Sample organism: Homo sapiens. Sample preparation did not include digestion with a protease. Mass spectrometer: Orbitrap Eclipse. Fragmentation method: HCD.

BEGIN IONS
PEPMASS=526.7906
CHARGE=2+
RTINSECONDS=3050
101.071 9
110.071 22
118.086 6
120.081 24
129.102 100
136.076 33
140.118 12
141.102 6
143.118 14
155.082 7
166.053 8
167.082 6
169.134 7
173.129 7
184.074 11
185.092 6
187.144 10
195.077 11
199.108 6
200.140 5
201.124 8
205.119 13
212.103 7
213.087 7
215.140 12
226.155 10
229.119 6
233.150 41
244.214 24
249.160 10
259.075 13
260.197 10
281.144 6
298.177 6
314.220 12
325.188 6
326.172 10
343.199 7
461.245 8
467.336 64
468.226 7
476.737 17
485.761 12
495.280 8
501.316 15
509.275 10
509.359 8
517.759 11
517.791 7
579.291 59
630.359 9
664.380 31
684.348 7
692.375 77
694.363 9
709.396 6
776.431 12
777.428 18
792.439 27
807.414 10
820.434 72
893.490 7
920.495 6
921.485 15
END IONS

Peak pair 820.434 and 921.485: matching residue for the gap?
The peaks are 101.051 apart, matching threonine (T) with residue mass 101.048.

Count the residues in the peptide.
9 residues long.

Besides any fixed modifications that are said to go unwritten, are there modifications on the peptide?
No, none to report.

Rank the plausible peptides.
RTYTGLQTL (prob. 95%)

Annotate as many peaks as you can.
101.071 = imm. Q, 136.076 = imm. Y, 215.140 = y2-18, 233.150 = y2, 281.144 = b5-18^2+, 343.199 = y3-18, 461.245 = b8^2+, 517.791 = p-18^2+, 579.291 = b5, 664.380 = a6, 692.375 = b6, 792.439 = a7, 820.434 = b7, 893.490 = a8, 921.485 = b8

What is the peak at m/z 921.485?
The peak at m/z 921.485 is b8: the first 8 residues (RTYTGLQT), charge 1+.